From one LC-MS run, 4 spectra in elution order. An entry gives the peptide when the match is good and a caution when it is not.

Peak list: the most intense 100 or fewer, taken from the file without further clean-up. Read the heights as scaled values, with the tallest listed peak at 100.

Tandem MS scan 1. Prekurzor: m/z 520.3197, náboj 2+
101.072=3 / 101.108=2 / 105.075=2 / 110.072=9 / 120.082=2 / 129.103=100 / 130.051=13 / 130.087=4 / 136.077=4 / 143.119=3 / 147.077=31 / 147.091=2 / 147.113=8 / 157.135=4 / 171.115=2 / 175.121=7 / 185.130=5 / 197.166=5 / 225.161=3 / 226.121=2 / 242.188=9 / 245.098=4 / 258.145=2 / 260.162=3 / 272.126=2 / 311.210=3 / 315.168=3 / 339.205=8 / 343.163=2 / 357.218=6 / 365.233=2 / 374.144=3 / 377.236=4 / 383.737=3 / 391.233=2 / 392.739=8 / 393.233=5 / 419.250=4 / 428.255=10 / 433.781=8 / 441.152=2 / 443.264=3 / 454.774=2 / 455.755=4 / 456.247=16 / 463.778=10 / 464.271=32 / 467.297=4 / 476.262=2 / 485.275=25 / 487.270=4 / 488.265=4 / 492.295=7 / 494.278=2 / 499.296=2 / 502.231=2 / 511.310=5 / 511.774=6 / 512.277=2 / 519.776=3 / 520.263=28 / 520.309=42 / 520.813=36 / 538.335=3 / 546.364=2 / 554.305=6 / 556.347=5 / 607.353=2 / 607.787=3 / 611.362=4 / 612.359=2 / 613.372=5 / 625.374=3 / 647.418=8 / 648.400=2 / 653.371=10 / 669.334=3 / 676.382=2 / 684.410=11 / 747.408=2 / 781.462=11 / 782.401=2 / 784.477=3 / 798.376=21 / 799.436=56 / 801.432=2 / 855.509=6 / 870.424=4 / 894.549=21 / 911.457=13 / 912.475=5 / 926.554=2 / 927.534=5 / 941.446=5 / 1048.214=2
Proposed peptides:
  IAAHTLSAKK (confidence 0.99)
Precursor error: +6.0 ppm | Share of listed intensity explained: 27% | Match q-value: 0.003 | Protein: Ferritin-related protein (DEACI_2869, A0A8S0XC94) | Residues: 17-26 | Species: Acididesulfobacillus acetoxydans
Annotated peaks: 101.11 immonium K, 110.07 immonium H, 129.10 y1-H2O, 130.09 y1-NH3, 147.11 y1, 157.14 a2, 185.13 b2, 365.23 a4, 383.74 y7-H2O^2, 392.74 y7^2, 393.23 b4, 419.25 y8-H2O^2, 428.26 y8^2, 454.77 y9-H2O^2, 463.78 y9^2, 476.26 b5-H2O, 494.28 b5, 511.31 precursor-H2O^2, 546.36 y5, 607.35 b6, 647.42 y6, 676.38 b7-H2O, 747.41 b8-H2O, 784.48 y7, 855.51 y8, 926.55 y9

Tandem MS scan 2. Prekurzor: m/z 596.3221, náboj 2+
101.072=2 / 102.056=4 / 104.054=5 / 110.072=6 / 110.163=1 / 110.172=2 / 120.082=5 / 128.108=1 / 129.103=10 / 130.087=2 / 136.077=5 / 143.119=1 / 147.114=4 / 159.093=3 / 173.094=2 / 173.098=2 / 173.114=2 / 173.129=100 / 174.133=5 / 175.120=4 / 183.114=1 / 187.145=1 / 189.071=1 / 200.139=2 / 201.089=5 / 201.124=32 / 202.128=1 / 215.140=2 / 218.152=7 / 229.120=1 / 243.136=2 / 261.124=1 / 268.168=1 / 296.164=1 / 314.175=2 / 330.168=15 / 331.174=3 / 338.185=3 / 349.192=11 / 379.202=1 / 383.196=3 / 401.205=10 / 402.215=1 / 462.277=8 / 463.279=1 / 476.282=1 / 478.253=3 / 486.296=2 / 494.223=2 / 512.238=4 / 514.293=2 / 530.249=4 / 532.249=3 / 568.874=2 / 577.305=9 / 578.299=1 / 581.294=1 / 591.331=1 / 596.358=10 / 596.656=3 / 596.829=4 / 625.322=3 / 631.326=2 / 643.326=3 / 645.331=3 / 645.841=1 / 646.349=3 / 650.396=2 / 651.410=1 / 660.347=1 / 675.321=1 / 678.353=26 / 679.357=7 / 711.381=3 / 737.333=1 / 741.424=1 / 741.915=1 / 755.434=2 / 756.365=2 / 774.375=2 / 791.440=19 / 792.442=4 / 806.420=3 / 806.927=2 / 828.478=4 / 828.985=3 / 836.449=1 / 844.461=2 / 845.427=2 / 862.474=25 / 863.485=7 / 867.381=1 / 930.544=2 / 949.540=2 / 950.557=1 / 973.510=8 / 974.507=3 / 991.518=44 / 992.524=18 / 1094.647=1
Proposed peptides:
  SIEALTDIMAK (confidence 0.99)
Precursor error: +6.7 ppm | Share of listed intensity explained: 75% | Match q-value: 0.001 | Protein: Carbon monoxide dehydrogenase (DEACI_1305, A0A8S0WZ83) | Residues: 429-439 | Species: Acididesulfobacillus acetoxydans
Annotated peaks: 102.06 immonium E, 104.05 immonium M, 129.10 y1-H2O, 130.09 y1-NH3, 147.11 y1, 173.09 int. EA-CO, 173.13 a2, 174.13 a2+i, 183.11 b2-H2O, 187.15 int. LT-CO, 200.14 y2-H2O, 201.09 int. EA, 201.12 b2, 202.13 b2+i, 215.14 int. LT, 218.15 y2, 229.12 int. DI, 243.14 int. IE, 296.16 int. IEA-H2O, 314.18 int. IEA, 330.17 b3, 331.17 b3+i, 349.19 y3, 383.20 b4-H2O, 401.21 b4, 462.28 y4, 463.28 y4+i, 486.30 a5, 514.29 b5, 577.31 y5, 660.35 y6-H2O, 678.35 y6, 679.36 y6+i, 791.44 y7, 792.44 y7+i, 844.46 y8-H2O, 862.47 y8, 973.51 y9-H2O, 974.51 y9-H2O+i, 991.52 y9, 992.52 y9+i

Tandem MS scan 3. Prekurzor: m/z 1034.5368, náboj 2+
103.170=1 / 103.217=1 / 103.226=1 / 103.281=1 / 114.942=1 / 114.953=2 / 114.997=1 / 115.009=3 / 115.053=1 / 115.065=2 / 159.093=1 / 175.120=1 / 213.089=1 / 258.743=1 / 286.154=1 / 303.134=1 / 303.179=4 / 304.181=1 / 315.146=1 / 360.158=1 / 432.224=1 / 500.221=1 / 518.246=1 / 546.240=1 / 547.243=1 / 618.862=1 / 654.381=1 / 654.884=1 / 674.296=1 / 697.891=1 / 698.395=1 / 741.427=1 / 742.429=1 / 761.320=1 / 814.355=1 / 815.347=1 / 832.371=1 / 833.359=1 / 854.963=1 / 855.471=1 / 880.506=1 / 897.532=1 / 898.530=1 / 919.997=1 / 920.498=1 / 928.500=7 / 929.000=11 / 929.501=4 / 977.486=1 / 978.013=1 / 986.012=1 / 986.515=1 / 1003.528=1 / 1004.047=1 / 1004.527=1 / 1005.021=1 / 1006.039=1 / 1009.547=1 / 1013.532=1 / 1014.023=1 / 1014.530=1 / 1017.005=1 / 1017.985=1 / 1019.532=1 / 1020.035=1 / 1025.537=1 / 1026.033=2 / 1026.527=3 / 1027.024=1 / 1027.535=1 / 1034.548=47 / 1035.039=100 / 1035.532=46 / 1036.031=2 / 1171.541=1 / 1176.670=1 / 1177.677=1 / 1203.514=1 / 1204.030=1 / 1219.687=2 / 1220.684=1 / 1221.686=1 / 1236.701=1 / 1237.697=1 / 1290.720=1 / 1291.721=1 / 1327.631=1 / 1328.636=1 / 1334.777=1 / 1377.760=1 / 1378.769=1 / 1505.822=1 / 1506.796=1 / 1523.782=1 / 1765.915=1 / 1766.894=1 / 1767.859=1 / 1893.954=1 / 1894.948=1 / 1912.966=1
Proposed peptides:
  PDFWQSAPLERPVIEQR (confidence 0.99)
Precursor error: +2.5 ppm | Share of listed intensity explained: 20% | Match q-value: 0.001 | Protein: Protein FixC (DEACI_2543, A0A8S0VXG4) | Residues: 58-74 | Species: Acididesulfobacillus acetoxydans
Annotated peaks: 159.09 immonium W, 175.12 y1, 213.09 b2, 286.15 y2-NH3, 303.18 y2, 304.18 y2+i, 315.15 int. WQ, 360.16 b3, 432.22 y3, 518.25 a4, 546.24 b4, 547.24 b4+i, 618.86 y10^2, 654.38 y11^2, 654.88 y11^2+i, 674.30 b5, 697.89 y12^2, 698.40 y12^2+i, 741.43 y6, 742.43 y6+i, 761.32 b6, 814.36 b7-H2O, 815.35 b7-NH3, 832.37 b7, 854.96 y14^2, 855.47 y14^2+i, 880.51 y7-NH3, 897.53 y7, 898.53 y7+i, 920.00 y15-NH3^2, 920.50 y15-NH3^2+i, 928.50 y15^2, 929.00 y15^2+i, 929.50 y15^2+2i, 977.49 y16-NH3^2, 986.01 y16^2, 986.52 y16^2+i, 1009.55 y8-NH3, 1025.54 precursor-H2O^2, 1026.03 precursor-NH3^2, 1026.53 precursor-NH3^2+i, 1027.02 precursor-NH3^2+2i, 1171.54 b10, 1219.69 y10-NH3, 1220.68 y10-NH3+i, 1221.69 y10-NH3+2i, 1236.70 y10, 1237.70 y10+i, 1290.72 y11-NH3, 1291.72 y11-NH3+i, 1327.63 b11, 1328.64 b11+i, 1377.76 y12-NH3, 1378.77 y12-NH3+i, 1505.82 y13-NH3, 1523.78 b13, 1765.92 b15, 1893.95 b16, 1894.95 b16+i

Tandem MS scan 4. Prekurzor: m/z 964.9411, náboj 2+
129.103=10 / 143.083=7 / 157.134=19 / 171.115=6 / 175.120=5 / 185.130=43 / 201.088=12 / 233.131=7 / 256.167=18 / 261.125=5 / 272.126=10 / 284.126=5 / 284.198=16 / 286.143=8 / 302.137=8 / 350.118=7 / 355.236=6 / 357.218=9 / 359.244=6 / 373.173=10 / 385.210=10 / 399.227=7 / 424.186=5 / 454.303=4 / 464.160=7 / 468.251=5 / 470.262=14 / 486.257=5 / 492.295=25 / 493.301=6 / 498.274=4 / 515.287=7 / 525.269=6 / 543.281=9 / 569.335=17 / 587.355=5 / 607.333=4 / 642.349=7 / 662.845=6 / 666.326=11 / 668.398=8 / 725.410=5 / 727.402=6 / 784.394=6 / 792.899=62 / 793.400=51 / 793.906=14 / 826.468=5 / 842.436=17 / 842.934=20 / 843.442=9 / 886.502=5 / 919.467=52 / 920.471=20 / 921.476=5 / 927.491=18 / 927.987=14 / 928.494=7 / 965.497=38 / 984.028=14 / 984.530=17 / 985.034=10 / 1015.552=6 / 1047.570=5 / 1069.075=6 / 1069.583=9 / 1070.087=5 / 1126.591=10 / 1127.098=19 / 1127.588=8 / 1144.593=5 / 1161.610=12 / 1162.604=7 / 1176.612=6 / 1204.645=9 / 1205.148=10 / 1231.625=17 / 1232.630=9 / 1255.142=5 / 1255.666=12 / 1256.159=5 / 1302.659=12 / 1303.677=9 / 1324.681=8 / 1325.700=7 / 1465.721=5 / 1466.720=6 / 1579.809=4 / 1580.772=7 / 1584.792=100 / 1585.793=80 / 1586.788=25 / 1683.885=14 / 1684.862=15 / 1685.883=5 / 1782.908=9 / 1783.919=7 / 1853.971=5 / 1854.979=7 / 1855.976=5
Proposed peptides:
  MW(diox)NYASEEDAILDALR (confidence 0.35)
  M(diox)WNYASEEDAILDALR (confidence 0.05)
Annotated peaks (first sequence): 175.12 y1, 350.12 b2, 359.24 y3, 464.16 b3, 569.34 y5-H2O, 587.36 y5, 886.50 y8, 1015.55 y9, 1126.59 y10-H2O, 1127.59 y10-H2O+i, 1144.59 y10, 1231.63 y11, 1232.63 y11+i, 1302.66 y12, 1465.72 y13, 1466.72 y13+i

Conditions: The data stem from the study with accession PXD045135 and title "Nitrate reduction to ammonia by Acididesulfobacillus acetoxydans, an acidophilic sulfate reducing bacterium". Source species: Acididesulfobacillus acetoxydans. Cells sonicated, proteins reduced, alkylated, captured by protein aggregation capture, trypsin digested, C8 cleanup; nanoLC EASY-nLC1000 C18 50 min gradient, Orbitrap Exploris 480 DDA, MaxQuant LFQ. Experimental condition: strain: DSM 29876; material: cells; medium: anoxic basal medium with glycerol and yeast extract; time: mid-exponential phase; treatment: nitrate as electron acceptor (20 mM nitrate). enzyme=trypsin. The instrument was Orbitrap Exploris 480, and the fragmentation method was HCD.